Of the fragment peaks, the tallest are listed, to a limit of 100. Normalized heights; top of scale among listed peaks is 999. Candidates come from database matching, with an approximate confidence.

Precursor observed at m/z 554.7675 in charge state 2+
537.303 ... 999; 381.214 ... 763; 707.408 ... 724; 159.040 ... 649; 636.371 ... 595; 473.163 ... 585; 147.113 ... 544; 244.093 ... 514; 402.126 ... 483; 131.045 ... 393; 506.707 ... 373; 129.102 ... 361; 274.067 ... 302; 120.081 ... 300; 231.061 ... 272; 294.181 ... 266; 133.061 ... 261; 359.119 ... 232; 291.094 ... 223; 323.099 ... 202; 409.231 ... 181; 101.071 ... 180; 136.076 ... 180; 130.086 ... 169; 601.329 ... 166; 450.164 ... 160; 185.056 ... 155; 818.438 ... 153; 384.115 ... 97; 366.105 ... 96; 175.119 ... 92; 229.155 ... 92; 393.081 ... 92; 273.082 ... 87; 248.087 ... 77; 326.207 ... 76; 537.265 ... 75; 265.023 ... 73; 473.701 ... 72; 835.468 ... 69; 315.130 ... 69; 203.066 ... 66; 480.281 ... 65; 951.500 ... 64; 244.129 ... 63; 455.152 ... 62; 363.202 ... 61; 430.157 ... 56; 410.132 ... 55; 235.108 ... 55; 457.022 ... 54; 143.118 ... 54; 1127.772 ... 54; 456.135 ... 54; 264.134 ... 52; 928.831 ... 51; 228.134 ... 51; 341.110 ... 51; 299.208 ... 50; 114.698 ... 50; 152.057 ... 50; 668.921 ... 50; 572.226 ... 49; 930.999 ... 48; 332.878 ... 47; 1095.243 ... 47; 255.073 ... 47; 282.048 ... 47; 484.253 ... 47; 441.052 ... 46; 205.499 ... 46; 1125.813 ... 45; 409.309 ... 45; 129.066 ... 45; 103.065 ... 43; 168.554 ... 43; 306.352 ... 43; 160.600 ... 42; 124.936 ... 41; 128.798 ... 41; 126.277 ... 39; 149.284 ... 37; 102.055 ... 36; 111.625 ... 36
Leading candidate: [Carbamyl]-N[Deamidated]DQAVGVSFK
Chance of being right: 99%
Also possible: none
Error: +0.7 ppm
Intensity explained: 65%
Source protein: Synemin (SYNM, O15061)
Observed mass: 1107.520 Da
Peak assignments:
immonium Q 101.071
immonium F 120.081
y1-H2O 129.102
y1-NH3 130.086
a1 131.045
y1 147.113
b1 159.040
internal AVG 228.134
internal SF 235.108
internal DQ 244.093
internal GVS 244.129
b2 274.067
y2 294.181
internal DQA 315.130
y3-H2O 363.202
y3 381.214
b3-H2O 384.115
b3 402.126
y8-H2O++ 409.231
b4-H2O 455.152
b4-NH3 456.135
b4 473.163
y4 480.281
y5 537.303
b5 572.226
y6 636.371
y7 707.408
y8-NH3 818.438
y8 835.468

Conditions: Sample origin: Homo sapiens. Tissue lysis, tryptic digestion, phosphopeptide enrichment, LC-MS/MS on a Q Exactive. Conditions of this sample: method: Q Exactive. The digest was prepared with trypsin. Fragmentation used: HCD.